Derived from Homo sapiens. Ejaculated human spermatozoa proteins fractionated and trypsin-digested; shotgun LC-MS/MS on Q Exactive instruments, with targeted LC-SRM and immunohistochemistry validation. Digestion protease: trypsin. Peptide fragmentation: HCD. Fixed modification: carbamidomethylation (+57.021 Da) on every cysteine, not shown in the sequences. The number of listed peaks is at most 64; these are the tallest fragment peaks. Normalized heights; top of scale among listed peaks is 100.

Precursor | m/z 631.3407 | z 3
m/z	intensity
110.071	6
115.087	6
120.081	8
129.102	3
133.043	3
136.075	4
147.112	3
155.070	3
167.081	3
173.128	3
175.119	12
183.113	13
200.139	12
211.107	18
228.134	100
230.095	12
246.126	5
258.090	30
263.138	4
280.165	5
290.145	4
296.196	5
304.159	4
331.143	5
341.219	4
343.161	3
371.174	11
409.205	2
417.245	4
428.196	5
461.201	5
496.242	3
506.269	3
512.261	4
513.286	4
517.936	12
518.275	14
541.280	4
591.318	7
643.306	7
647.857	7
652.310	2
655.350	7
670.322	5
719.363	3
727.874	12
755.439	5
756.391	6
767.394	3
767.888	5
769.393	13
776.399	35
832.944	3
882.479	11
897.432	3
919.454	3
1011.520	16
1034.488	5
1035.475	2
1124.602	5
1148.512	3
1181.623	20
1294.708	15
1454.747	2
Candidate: LNIPCLGLEINHTIER
ID confidence: 99%
Mods: only the fixed ones; Calculated monoisotopic mass: 1890.9986 Da; Precursor error: +0.9 ppm; Matched intensity: 77%; Backbone bonds with an ion: 13 of 15; From protein: Dynein axonemal heavy chain 8 (DNAH8, Q96JB1); Location: 467-482; Residues the ladder does not order: L1-N2, H12-T13
Matched peaks: immonium H 110.071; immonium C(cam) 133.043; y1 175.119; a2 200.139; b2-NH3 211.107; b2 228.134; internal PC-CO 230.095; internal PC 258.090; y2 304.159; internal CLG 331.143; b3 341.219; internal IPC 371.174; y3 417.245; internal PCLG 428.196; y8++ 506.269; y13+++ 517.936; y13+++ isotope 518.275; internal PCLGL 541.280; y10++ 591.318; y11++ 647.857; y5 655.350; internal PCLGLE 670.322; y12-NH3++ 719.363; y12++ 727.874; y13-H2O++ 767.394; y13-NH3++ 767.888; y6 769.393; y13++ 776.399; y14++ 832.944; y7 882.479; y8 1011.520; y9 1124.602; y10 1181.623; y11 1294.708; y12 1454.747